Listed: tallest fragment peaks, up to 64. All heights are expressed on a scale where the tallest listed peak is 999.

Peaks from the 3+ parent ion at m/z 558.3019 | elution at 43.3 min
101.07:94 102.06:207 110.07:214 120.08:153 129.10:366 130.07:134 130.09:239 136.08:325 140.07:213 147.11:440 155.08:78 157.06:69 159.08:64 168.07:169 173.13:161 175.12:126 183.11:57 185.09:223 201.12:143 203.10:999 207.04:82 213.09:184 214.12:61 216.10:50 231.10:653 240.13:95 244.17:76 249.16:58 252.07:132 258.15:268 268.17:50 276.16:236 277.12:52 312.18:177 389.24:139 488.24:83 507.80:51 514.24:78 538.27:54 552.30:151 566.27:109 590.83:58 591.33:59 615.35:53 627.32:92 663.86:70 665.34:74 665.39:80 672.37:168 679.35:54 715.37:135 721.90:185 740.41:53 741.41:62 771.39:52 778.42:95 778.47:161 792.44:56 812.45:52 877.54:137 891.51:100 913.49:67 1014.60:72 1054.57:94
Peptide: TEVNTNHVLIYIEK (secure)
Modified residues: none | Formula: C75H121N19O24 | Precursor mass error: +0.4 ppm | Cleavages seen: 11 of 13 | Source protein: Pregnancy zone protein (Pzp, Q61838) | Location: 1427-1440 | Organism: Mus musculus | Order not shown by the fragments: T1-E2, T5-N6
Annotated peaks: 102.06: imm E, 110.07: imm H, 129.10: y(1)-H2O, 130.09: y(1)-NH3, 136.08: imm Y, 147.11: y(1), 203.10: a(2), 213.09: b(2)-H2O, 214.12: internal-VN, 216.10: internal-NT, 231.10: b(2), 258.15: y(2)-H2O, 276.16: y(2), 389.24: y(3), 507.80: y(8)++, 552.30: y(4), 615.35: y(10)++, 663.86: y(11)-NH3++, 665.39: y(5), 672.37: y(11)++, 721.90: y(12)++, 778.47: y(6), 877.54: y(7), 1014.60: y(8)

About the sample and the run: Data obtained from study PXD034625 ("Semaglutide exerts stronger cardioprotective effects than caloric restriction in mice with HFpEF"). The sample was taken from Mus musculus. Sample details: material: blood plasma. The protein sample was treated with trypsin for digestion. Dissociation method: HCD.